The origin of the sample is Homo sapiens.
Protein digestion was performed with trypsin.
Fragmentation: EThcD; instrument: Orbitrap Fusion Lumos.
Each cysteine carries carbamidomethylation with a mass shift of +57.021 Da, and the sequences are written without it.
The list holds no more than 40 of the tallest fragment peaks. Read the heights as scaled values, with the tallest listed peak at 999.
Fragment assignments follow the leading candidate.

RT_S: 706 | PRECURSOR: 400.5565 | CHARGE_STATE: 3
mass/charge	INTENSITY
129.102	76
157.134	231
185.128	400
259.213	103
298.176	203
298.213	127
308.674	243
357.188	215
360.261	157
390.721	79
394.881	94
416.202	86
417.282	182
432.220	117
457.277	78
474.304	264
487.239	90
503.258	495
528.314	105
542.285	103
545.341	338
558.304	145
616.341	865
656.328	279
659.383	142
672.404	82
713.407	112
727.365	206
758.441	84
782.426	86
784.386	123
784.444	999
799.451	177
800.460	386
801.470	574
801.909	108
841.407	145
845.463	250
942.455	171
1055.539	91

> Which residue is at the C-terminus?
That is lysine (K).

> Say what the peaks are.
129.10 y1-H2O, 259.21 c2, 360.26 c3, 394.88 parent-NH3+++, 417.28 c4, 457.28 b5, 474.30 c5, 528.31 b6, 542.29 z4, 545.34 c6, 558.30 y4, 656.33 z5, 659.38 c7, 727.37 z6, 784.39 z7, 841.41 z8, 845.46 c8, 942.46 z9, 1055.54 z10

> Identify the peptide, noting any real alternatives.
KLTGGANWQPK (almost certain)

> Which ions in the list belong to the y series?
y4.

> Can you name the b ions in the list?
b5 and b6.